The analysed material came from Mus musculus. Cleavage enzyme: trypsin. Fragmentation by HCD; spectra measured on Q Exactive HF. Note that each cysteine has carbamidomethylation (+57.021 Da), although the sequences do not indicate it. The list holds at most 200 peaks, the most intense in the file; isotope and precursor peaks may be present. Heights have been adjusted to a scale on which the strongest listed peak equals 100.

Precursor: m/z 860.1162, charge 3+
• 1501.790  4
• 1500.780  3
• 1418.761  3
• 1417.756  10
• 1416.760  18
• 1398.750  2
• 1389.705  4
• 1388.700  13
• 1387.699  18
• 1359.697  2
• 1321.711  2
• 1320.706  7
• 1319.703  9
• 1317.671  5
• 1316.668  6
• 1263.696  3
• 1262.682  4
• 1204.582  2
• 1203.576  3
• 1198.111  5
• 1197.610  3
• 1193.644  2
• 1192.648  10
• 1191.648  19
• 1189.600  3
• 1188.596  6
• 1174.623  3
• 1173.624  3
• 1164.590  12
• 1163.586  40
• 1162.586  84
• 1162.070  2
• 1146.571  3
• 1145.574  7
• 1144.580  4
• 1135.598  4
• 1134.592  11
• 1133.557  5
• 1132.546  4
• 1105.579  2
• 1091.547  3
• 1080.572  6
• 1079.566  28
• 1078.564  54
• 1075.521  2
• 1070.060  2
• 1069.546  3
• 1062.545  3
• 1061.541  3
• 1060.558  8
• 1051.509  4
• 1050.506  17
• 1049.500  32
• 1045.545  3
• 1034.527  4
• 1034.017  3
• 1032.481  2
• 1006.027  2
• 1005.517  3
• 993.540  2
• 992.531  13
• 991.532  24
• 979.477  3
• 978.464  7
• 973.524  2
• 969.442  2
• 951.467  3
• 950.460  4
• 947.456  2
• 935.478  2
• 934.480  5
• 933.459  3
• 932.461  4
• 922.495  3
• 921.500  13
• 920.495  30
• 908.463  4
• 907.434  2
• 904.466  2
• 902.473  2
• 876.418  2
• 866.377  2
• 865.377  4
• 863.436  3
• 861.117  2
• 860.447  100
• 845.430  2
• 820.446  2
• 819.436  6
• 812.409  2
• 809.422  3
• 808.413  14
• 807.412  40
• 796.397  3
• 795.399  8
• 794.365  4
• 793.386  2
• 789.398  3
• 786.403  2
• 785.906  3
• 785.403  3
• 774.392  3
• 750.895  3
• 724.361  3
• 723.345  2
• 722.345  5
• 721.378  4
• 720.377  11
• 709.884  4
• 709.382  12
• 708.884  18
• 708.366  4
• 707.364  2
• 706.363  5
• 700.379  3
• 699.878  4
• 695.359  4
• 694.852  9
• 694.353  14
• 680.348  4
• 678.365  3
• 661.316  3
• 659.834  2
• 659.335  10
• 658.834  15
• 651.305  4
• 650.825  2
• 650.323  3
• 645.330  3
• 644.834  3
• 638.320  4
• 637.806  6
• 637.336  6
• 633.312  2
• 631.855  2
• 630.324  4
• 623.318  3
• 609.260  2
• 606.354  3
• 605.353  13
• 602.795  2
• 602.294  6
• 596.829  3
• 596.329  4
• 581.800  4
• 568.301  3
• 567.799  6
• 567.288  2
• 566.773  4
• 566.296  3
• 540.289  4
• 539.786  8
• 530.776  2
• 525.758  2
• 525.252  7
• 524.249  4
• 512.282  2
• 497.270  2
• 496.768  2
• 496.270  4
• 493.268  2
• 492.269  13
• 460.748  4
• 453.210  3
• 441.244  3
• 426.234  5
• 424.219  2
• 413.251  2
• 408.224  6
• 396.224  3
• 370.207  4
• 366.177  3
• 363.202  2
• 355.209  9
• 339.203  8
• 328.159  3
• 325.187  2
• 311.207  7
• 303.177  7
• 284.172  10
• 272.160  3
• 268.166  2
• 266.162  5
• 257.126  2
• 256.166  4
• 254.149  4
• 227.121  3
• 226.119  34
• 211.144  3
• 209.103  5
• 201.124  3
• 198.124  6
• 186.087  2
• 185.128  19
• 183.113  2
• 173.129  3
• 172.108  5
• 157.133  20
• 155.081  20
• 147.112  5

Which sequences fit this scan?
ALANAAGHLDDLPGALSALSDLHAHK, probability 99%

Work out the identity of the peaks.
1162.586 = b12, 1078.564 = y10, 1163.586 = b12 13C, 807.412 = y7, 226.119 = int PGA, 1049.500 = b11, 920.495 = y8, 1079.566 = y10 13C, 991.532 = y9, 157.133 = a2, 155.081 = int PG, 185.128 = b2, 1191.648 = y11, 1387.699 = b15, 708.884 = y14(2+), 1416.760 = y14, 1050.506 = b11 13C, 658.834 = b14(2+), 808.413 = y7 13C, 694.353 = b15(2+), 1388.700 = b15 13C, 605.353 = y5, 992.531 = y9 13C, 492.269 = y4, 921.500 = y8 13C, 1164.590 = b12 13C2, 709.382 = y14(2+) 13C, 1134.592 = a12, 720.377 = y6, 1192.648 = y11 13C, 284.172 = y2, 1417.756 = y14 13C, 659.335 = b14(2+) 13C, 1319.703 = y13, 355.209 = y3, 694.852 = b15(2+) 13C, 539.786 = y10(2+), 339.203 = int LPGA, 1060.558 = y10-H2O, 303.177 = y5(2+), 525.252 = b11(2+), 1320.706 = y13 13C, 1316.668 = b14, 1080.572 = y10 13C2, 1188.596 = y24-H2O(2+), 1317.671 = b14 13C, 706.363 = b8, 426.234 = int PGALS, 209.103 = int HA, 147.112 = y1, 1198.111 = y24(2+) 13C, 266.162 = y2-H2O, 934.480 = b10, 1389.705 = b15 13C2, 540.289 = y10(2+) 13C, 496.270 = y9(2+), 254.149 = int ALS-H2O, 1135.598 = a12 13C, 256.166 = b3, 1144.580 = b12-H2O, 699.878 = y14-H2O(2+), 721.378 = y6 13C, 1262.682 = y12, 695.359 = b15(2+) 13C2, 460.748 = y8(2+), 581.800 = b12(2+), 370.207 = b4, 709.884 = y14(2+) 13C2, 1051.509 = b11 13C2, 596.329 = y11(2+), 1501.790 = b16 13C, 630.324 = b13(2+), 1061.541 = y10-NH3, 1062.545 = y10-NH3 13C, 785.403 = b17-H2O(2+), 789.398 = y7-H2O, 1418.761 = y14 13C2, 785.906 = b17-H2O(2+) 13C, 272.160 = int ALS, 201.124 = int LS, 1500.780 = b16, 809.422 = y7 13C2, 678.365 = a8, 366.177 = int HLD, 441.244 = b5, 1005.517 = y19(2+), 1197.610 = y24(2+), 453.210 = int SDLH, 328.159 = int ANAA, 650.323 = b14-NH3(2+), 1263.696 = y12 13C, 1069.546 = y21(2+), 606.354 = y5 13C, 700.379 = y14-H2O(2+) 13C, 596.829 = y11(2+) 13C, 227.121 = int PGA 13C, 1174.623 = y11-NH3, 211.144 = int LP, 750.895 = b16(2+), 173.129 = int LS-CO, 496.768 = y9(2+) 13C, 935.478 = b10 13C, 993.540 = y9 13C2, 1193.644 = y11 13C2, 707.364 = b8 13C, 257.126 = int ANA, 424.219 = b5-NH3, 1006.027 = y19(2+) 13C, 525.758 = b11(2+) 13C, 1359.697 = a15, 1032.481 = b11-NH3, 183.113 = int LS-H2O, 1398.750 = y14-H2O, 512.282 = b6, 650.825 = b14-NH3(2+) 13C, 413.251 = a5, 530.776 = y10-H2O(2+), 973.524 = y9-H2O, 497.270 = int PGALSA, 186.087 = int AN, 786.403 = b17-H2O(2+) 13C2, 268.166 = int LPG, 1321.711 = y13 13C2, 493.268 = y4 13C, 659.834 = b14(2+) 13C2

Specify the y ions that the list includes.
y1, y2, y3, y4, y5, y6, y7, y8, y9, y10, y11, y12, y13, y14, y19, y21 and y24.